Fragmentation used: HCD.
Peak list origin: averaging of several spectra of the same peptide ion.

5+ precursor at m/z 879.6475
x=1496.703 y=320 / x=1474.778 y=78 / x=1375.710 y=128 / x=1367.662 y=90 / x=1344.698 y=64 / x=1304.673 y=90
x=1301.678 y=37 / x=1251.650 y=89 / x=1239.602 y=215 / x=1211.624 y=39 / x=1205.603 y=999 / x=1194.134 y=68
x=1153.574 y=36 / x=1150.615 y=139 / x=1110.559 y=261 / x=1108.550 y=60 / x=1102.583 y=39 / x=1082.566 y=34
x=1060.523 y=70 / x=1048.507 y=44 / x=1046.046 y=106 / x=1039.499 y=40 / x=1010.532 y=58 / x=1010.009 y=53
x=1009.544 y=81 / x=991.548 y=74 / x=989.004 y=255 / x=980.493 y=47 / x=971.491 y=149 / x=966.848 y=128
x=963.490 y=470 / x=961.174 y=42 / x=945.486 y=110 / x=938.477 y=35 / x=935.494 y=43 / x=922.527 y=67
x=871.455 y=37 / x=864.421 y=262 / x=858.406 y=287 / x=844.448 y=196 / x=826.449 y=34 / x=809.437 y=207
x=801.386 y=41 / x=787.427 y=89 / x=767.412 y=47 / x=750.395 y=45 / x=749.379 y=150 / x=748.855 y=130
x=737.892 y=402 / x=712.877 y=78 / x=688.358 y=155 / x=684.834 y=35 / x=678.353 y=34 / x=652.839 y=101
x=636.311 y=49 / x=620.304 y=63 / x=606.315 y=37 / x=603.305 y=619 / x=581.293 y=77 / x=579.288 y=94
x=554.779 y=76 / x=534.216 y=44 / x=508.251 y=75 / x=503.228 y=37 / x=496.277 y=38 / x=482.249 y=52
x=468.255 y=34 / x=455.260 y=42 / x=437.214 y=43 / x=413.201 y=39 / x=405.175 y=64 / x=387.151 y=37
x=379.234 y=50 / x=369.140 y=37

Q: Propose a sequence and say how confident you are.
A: GEIHAAGLDVFEQEPLSVDSPLLSMANVVAVPHIGSATHETR
Est. probability: 99%

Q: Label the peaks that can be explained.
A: 801.386 [y7] | 858.406 [y8] | 971.491 [y9] | 1108.550 [y10] | 554.779 [y10++] | 1205.603 [y11] | 603.305 [y11++] | 1304.673 [y12] | 652.839 [y12++] | 1375.710 [y13] | 688.358 [y13++] | 1474.778 [y14] | 737.892 [y14++] | 787.427 [y15++] | 844.448 [y16++] | 945.486 [y18++] | 989.004 [y19++] | 1150.615 [y22++] | 767.412 [y22+++] | 1194.134 [y23++] | 1251.650 [y24++] | 1344.698 [y26++] | 966.848 [y28+++] | 437.214 [b4] | 508.251 [b5] | 579.288 [b6] | 636.311 [b7] | 864.421 [b9] | 963.490 [b10] | 482.249 [b10++] | 1110.559 [b11] | 1239.602 [b12] | 620.304 [b12++] | 1367.662 [b13] | 1496.703 [b14] | 748.855 [b14++] | 871.455 [y17-NH3++] | 980.493 [y19-NH3++] | 1039.499 [b20-NH3++] | 935.494 [a10] | 1082.566 [a11] | 369.140 [EQE-H2O internal] | 387.151 [EQE internal] | 405.175 [FEQ internal] | 413.201 [DSPL internal] | 534.216 [FEQE internal]

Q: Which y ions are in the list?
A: y7, y8, y9, y10, y11, y12, y13, y14, y15, y16, y18, y19, y22, y23, y24, y26 and y28.

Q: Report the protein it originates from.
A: Glyoxylate/hydroxypyruvate reductase B (ghrB, P37666), residues 253 to 294.

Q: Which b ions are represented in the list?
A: b4, b5, b6, b7, b9, b10, b11, b12, b13 and b14.

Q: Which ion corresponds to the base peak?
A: What appears at m/z 1205.603 is y11, namely the last 11 residues (PHIGSATHETR), charge 1+.